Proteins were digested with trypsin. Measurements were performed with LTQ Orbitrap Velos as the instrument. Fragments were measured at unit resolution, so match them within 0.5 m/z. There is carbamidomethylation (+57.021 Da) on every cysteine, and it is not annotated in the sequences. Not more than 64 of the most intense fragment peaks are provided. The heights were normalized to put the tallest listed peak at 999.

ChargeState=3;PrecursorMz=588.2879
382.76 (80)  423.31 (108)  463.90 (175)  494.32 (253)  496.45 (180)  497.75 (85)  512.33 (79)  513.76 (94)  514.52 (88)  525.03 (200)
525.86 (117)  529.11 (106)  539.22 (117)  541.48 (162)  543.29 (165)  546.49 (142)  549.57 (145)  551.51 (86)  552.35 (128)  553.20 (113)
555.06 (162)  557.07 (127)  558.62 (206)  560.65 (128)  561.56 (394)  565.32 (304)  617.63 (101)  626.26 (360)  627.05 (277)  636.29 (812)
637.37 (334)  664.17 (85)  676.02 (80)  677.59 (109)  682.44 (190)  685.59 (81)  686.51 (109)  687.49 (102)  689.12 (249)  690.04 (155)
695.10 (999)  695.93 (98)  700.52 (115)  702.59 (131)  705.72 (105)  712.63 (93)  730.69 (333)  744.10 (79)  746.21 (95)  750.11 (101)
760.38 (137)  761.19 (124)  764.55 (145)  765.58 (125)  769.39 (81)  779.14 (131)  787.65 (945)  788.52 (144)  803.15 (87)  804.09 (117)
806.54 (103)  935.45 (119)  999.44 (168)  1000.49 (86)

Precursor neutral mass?
Computed: 1761.842 Da. Method: (m/z − 1.00728) × 3.

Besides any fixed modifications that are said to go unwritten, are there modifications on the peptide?
Yes - acetylation on the N-terminus and oxidation on M1.

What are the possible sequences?
(+42.01)-M(+15.99)NAHGLSTEKAAAFTR (confidence 99%)

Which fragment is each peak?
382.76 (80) [unknown]  423.31 (108) [y3]  463.90 (175) [unknown]  494.32 (253) [y4]  496.45 (180) [unknown]  497.75 (85) [y9²⁺]  512.33 (79) [b4]  513.76 (94) [unknown]  514.52 (88) [unknown]  525.03 (200) [unknown]
525.86 (117) [unknown]  529.11 (106) [unknown]  539.22 (117) [unknown]  541.48 (162) [y10²⁺]  543.29 (165) [unknown]  546.49 (142) [unknown]  549.57 (145) [unknown]  551.51 (86) [unknown]  552.35 (128) [unknown]  553.20 (113) [unknown]
555.06 (162) [unknown]  557.07 (127) [unknown]  558.62 (206) [unknown]  560.65 (128) [unknown]  561.56 (394) [unknown]  565.32 (304) [y5]  617.63 (101) [unknown]  626.26 (360) [y12²⁺]  627.05 (277) [unknown]  636.29 (812) [y6]
637.37 (334) [y6 M+1]  664.17 (85) [unknown]  676.02 (80) [unknown]  677.59 (109) [unknown]  682.44 (190) [b6]  685.59 (81) [unknown]  686.51 (109) [unknown]  687.49 (102) [unknown]  689.12 (249) [unknown]  690.04 (155) [unknown]
695.10 (999) [y13²⁺]  695.93 (98) [unknown]  700.52 (115) [unknown]  702.59 (131) [unknown]  705.72 (105) [unknown]  712.63 (93) [unknown]  730.69 (333) [y14²⁺]  744.10 (79) [unknown]  746.21 (95) [unknown]  750.11 (101) [unknown]
760.38 (137) [unknown]  761.19 (124) [unknown]  764.55 (145) [y7]  765.58 (125) [unknown]  769.39 (81) [b7]  779.14 (131) [unknown]  787.65 (945) [y15²⁺]  788.52 (144) [unknown]  803.15 (87) [unknown]  804.09 (117) [unknown]
806.54 (103) [unknown]  935.45 (119) [unknown]  999.44 (168) [b9]  1000.49 (86) [b9 M+1]

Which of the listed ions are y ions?
y3, y4, y5, y6, y7, y9, y10, y12, y13, y14 and y15.

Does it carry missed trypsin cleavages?
1: after K10.

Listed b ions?
b4, b6, b7 and b9.

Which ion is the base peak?
The annotation at m/z 695.10 is y13²⁺, which stands for the last 13 residues (HGLSTEKAAAFTR), charge 2+.